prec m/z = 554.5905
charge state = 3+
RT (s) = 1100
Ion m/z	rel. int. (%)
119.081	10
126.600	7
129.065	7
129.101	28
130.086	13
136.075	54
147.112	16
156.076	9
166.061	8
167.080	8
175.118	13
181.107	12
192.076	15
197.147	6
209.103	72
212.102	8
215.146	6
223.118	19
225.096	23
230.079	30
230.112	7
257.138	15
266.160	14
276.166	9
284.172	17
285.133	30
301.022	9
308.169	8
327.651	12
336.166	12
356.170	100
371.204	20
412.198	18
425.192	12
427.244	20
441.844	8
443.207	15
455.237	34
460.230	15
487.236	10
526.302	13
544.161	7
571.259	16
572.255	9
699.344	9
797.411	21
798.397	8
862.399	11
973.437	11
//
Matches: {"HFGTQTQYDNVSHK": "very high"}
Elemental formula: C72H104N22O24
Intensity explained: 34%
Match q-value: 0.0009
Protein's organism: Nitrospira moscoviensis
Measured neutral mass: 1660.750 Da
Ions assigned:
147.112	y1 +K
284.172	y2 +H
371.204	y3 +S
699.344	y6 +DNV
862.399	y7 +Y
285.133	b2 +HF
443.207	b4 +GT
571.259	b5 +Q
129.101	y1-H2O
130.086	y1-NH3
266.160	y2-H2O
973.437	y8-NH3
425.192	b4-H2O
327.651	b6-H2O²⁺
257.138	a2
136.075	imm. Y

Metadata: The biological source of the sample is Nitrospira moscoviensis. Recorded for this sample: run type: fraction series; strain: M-1; genome: NZ_CP011801.1; material: cells; medium: NOB mineral salts medium with nitrite; setting: membrane bioreactor, steady state; extract: soluble protein fraction, high pH reversed-phase fractionated; fraction: high pH fraction 3. The enzyme used for digestion was trypsin. Acquisition instrument: Q Exactive.